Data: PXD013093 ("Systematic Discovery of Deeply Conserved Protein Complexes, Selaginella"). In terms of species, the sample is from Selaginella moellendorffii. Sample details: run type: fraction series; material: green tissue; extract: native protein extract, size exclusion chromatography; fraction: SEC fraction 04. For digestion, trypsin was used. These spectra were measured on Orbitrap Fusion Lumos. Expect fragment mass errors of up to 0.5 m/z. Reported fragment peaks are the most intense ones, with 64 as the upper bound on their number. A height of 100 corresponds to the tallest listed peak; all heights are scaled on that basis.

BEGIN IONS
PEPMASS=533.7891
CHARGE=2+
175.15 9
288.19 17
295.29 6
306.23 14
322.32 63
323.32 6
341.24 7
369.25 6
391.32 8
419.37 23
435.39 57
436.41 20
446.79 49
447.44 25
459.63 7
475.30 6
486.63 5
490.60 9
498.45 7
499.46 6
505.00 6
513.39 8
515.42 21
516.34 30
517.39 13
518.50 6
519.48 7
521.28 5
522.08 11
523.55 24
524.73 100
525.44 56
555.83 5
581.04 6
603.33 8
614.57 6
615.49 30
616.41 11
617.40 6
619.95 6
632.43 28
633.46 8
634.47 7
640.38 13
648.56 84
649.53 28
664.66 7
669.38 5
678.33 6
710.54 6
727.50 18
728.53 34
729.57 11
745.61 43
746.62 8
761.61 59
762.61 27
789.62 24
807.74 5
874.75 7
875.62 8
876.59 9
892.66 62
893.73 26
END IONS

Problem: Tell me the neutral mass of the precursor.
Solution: A neutral mass of 1065.564 Da follows from (m/z − 1.00728) × 2.

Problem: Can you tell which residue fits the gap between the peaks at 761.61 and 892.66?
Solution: Observed difference: 131.05. Matching residue: methionine (M). Residue mass: 131.04.

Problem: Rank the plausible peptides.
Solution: SSMLNVLFR
Confidence in the match: 99%

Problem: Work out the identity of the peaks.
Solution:
m/z 322.32: y2 +FR
m/z 435.39: y3 +L
m/z 648.56: y5 +NV
m/z 761.61: y6 +L
m/z 892.66: y7 +M
m/z 446.79: y7^2
m/z 490.60: y8^2 +S
m/z 306.23: b3 +SSM
m/z 419.37: b4 +L
m/z 632.43: b6 +NV
m/z 745.61: b7 +L
m/z 288.19: b3-18
m/z 515.42: b5-18
m/z 516.34: b5-17
m/z 614.57: b6-18
m/z 615.49: b6-17
m/z 727.50: b7-18
m/z 728.53: b7-17
m/z 391.32: a4
m/z 175.15: b2 or y1
m/z 875.62: b8-17 or y7-17
m/z 524.73: precursor-18^2
m/z 436.41: y3 iso1
m/z 517.39: b5-17 iso1
m/z 616.41: b6-17 iso1
m/z 633.46: b6 iso1
m/z 649.53: y5 iso1
m/z 729.57: b7-17 iso1
m/z 746.62: b7 iso1
m/z 762.61: y6 iso1
m/z 893.73: y7 iso1

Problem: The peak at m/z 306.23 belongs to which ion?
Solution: The peak at m/z 306.23 is assigned to b3, which represents the first 3 residues (SSM), charge 1+.

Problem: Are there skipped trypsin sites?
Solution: No missed sites.

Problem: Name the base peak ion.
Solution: That's precursor-18^2 at m/z 524.73, in other words the whole peptide after loss of water.